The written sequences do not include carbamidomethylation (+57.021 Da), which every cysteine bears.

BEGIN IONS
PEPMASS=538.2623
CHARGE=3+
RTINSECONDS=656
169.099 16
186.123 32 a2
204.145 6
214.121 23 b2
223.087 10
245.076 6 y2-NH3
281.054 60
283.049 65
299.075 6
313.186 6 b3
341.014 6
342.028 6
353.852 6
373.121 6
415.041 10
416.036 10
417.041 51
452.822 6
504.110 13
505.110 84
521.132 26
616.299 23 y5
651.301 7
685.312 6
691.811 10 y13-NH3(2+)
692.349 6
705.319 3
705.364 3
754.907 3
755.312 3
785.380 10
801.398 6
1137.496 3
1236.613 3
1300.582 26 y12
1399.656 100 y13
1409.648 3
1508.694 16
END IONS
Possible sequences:
1. NVVGGFTHNAPKENE | tentative, 60%
2. something else | tentative, 40%
Neutral mass: 1611.765 Da

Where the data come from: Recorded for this sample: organism: Schwanniomyces etchellsii; strain: CECT 11406; material: yeast cells. Digestion was done with trypsin. Mass spectrometer: TripleTOF 6600+.